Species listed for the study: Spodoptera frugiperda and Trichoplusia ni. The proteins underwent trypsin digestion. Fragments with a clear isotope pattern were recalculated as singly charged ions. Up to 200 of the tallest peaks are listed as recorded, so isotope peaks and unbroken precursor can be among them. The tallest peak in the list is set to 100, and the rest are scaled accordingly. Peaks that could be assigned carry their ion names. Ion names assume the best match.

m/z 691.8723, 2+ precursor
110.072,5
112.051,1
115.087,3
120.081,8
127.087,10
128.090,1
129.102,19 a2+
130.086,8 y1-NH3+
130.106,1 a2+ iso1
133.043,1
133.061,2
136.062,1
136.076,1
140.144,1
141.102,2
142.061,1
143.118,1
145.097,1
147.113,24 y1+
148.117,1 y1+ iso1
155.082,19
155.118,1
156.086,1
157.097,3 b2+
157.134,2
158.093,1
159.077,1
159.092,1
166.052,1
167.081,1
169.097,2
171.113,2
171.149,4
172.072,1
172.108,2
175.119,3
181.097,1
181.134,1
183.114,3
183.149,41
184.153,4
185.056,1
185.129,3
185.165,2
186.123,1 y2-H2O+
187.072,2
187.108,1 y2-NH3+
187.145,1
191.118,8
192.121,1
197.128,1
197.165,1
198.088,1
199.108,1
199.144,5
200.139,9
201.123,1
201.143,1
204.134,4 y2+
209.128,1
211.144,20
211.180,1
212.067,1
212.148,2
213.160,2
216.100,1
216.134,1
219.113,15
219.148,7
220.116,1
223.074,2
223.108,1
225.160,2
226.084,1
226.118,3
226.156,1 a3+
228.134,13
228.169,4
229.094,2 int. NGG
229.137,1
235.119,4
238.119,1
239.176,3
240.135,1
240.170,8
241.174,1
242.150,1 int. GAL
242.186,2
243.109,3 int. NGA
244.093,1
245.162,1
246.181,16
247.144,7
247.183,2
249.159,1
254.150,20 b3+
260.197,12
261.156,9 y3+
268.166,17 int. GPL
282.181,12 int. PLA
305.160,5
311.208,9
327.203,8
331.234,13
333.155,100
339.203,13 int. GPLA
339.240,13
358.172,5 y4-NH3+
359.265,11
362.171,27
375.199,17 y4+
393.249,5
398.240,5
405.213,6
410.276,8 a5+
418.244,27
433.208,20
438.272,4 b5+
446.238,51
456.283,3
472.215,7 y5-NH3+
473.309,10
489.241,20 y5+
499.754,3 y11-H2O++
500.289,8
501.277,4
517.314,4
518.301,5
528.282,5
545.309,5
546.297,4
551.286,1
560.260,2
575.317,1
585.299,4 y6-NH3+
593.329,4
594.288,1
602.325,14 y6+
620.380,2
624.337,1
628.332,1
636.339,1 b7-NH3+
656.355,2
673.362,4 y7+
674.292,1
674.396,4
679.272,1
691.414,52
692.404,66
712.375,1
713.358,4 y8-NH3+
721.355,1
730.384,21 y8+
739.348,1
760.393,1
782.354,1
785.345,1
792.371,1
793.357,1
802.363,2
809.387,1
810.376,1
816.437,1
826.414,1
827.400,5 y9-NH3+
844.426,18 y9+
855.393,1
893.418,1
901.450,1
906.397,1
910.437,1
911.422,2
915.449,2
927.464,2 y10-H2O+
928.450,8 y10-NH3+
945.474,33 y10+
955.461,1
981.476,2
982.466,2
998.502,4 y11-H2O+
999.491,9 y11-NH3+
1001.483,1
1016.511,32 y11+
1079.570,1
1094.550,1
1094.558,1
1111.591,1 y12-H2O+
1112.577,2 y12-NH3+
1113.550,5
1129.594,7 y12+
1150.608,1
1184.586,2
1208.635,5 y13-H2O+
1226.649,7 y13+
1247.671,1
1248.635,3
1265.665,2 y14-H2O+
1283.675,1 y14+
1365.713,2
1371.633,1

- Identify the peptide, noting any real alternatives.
  VGPLATNGALNNGGK (confidence 0.99)

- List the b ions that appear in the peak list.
  b2, b3 and b5.

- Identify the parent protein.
  SFRICE_000186 (SFRICE_000186, A0A2H1W1R2, Spodoptera frugiperda), residues 86 to 100; the same sequence is also encoded elsewhere (other genes: 1).

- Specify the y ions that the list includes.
  y1, y2, y3, y4, y5, y6, y7, y8, y9, y10, y11, y12, y13 and y14.